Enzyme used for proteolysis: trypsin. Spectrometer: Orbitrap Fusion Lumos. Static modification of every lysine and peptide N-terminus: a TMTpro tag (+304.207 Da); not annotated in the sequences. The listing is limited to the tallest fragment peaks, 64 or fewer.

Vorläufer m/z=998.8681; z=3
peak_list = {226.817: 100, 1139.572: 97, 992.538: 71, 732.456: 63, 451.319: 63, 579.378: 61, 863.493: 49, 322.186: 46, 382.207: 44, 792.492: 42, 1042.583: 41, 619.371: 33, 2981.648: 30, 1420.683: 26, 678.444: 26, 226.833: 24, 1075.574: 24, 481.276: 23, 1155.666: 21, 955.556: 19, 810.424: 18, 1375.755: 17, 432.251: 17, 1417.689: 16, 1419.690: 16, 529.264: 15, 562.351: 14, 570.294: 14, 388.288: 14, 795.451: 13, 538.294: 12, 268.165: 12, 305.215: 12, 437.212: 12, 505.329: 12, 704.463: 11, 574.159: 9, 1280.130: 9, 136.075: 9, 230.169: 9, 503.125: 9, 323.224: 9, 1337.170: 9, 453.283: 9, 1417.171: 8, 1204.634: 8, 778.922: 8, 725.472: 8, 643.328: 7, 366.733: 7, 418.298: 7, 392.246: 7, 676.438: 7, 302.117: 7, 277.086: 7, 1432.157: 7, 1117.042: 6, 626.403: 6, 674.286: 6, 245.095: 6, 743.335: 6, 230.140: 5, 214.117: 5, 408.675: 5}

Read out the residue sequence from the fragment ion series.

The precursor m/z of 998.8681 at charge 3+ translates to a neutral mass of 2993.582 Da.

y series | from C-terminus | start H2O + H+ (19.018):
y1 451.319: +432.301 = K(+304.21)
y2 579.378: +128.059 = Q
y3 678.444: +99.066 = V
y4 792.492: +114.048 = N
y5 955.556: +163.064 = Y
y6 1042.583: +87.027 = S
y7 1155.666: +113.083 = L/I
y9 1375.755: +220.089 = maybe G + Y; order not shown
Going from the last y ion to the whole peptide (MH+): 1618.83 = an unassigned stretch

From a start of one proton (1.007), the b ions read from the N-terminal end:
b1 392.246: +391.239 = S with the terminal +304.21
b2 505.329: +113.083 = L/I
b3 619.371: +114.042 = N
b4 732.456: +113.085 = L/I
b5 863.493: +131.037 = M
b6 992.538: +129.045 = E
b7 1139.572: +147.034 = M(+15.99)

Between the cleavages of b 1139.572 and y 1375.755, by the precursor mass: 480.27 = an unassigned stretch

From these steps alone: SLNLMEM(+15.99)<gap 480.27><gap 220.089>LSYNVQK. L stands for leucine or isoleucine, which have the same mass.

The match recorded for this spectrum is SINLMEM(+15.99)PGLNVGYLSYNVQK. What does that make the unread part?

PGLNV weighs 480.270, for the gap of 480.27.
GY weighs 220.085, for the gap of 220.089.
Calculated mass 2993.585 Da; observed 2993.582 Da.

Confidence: 99%
Assigned peaks: 136.075 Imm-Y | 214.117 int NV | 245.095 int M(+15.99)P | 268.165 int PGL | 277.086 int EM(+15.99) | 302.117 int M(+15.99)PG | 305.215 cleaved tag | 382.207 int PGLN | 392.246 b1 | 451.319 y1 | 481.276 int PGLNV | 505.329 b2 | 538.294 int PGLNVG | 562.351 y2-NH3 | 579.378 y2 | 619.371 b3 | 678.444 y3 | 704.463 a4 | 732.456 b4 | 792.492 y4 | 863.493 b5 | 955.556 y5 | 992.538 b6 | 1042.583 y6 | 1075.574 b7-CH4SO | 1139.572 b7 | 1155.666 y7 | 1375.755 y9